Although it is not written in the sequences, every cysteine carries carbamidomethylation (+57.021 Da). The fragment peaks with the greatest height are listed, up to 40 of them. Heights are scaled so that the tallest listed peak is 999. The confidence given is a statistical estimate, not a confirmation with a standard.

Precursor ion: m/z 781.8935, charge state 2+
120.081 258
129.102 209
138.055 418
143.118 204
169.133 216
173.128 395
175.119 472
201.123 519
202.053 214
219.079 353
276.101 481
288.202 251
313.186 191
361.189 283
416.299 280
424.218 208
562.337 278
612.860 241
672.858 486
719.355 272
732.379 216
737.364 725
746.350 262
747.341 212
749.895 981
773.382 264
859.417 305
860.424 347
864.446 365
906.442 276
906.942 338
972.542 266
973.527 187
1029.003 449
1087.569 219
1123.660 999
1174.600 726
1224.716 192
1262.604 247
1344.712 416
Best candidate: AM[Oxidation]GLSDNDVLDKLR
Conf.: 99%
Alternatives: none
Mods: oxidation on M2
Chemical formula: C64H111N19O24S
Bonds covered: 8 of 13
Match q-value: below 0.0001
Observed mass: 1561.772 Da
Matched peaks:
120.081 258 ?
129.102 209 ?
138.055 418 ?
143.118 204 ?
169.133 216 ?
173.128 395 ?
175.119 472 y1+
201.123 519 ?
202.053 214 ?
219.079 353 b2+
276.101 481 b3+
288.202 251 y2+
313.186 191 ?
361.189 283 ?
416.299 280 y3+
424.218 208 ?
562.337 278 ?
612.860 241 ?
672.858 486 y12++
719.355 272 ?
732.379 216 ?
737.364 725 y13-H2O++
746.350 262 ?
747.341 212 ?
749.895 981 precursor-CH4SO++
773.382 264 precursor-NH3++
859.417 305 ?
860.424 347 ?
864.446 365 ?
906.442 276 ?
906.942 338 ?
972.542 266 y8+
973.527 187 ?
1029.003 449 ?
1087.569 219 y9+
1123.660 999 ?
1174.600 726 y10+
1224.716 192 ?
1262.604 247 ?
1344.712 416 y12+

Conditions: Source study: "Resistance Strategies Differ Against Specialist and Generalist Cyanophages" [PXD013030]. Sample conditions: organism: Synechococcus; treatment: cyanophage infection. The proteins had been digested by trypsin. MS2 spectra: HCD, acquired on Q Exactive.